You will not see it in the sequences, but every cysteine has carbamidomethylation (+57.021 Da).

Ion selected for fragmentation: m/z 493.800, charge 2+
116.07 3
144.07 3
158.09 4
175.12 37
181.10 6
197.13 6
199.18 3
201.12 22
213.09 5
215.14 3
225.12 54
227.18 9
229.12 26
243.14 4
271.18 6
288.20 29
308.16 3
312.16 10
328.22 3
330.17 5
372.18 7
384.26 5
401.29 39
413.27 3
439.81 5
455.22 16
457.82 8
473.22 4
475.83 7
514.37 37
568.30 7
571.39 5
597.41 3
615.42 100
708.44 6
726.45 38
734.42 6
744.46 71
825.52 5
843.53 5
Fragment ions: 175.12 is y1 +R | 288.20 is y2 +L | 401.29 is y3 +L | 514.37 is y4 +L | 615.42 is y5 +T | 744.46 is y6 +E | 843.53 is y7 +V | 144.07 is b1 +(+42.01)-T | 243.14 is b2 +V | 372.18 is b3 +E | 158.09 is y1-NH3 | 271.18 is y2-NH3 | 384.26 is y3-NH3 | 597.41 is y5-H2O | 726.45 is y6-H2O | 825.52 is y7-H2O | 413.27 is y7-H2O++ | 225.12 is b2-H2O | 455.22 is b4-H2O | 568.30 is b5-H2O | 116.07 is a1 | 215.14 is a2 | 199.18 is int LL-CO | 201.12 is int VE-CO | 227.18 is int LL | 229.12 is int VE | 312.16 is int VET-H2O | 328.22 is int TLL | 330.17 is int VET
Top candidate: (+42.01)-TVETLLLR (confidence 99%)
Molecular formula: C44H79N11O14; Calculated mass: 985.5808 Da; Share of listed intensity explained: 90%; Bonds covered: 7 of 7; Species: Homo sapiens; Residues whose order the peaks leave open: none

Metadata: Organism of origin: Homo sapiens. Cleaved with trypsin. MS/MS fragmentation: HCD.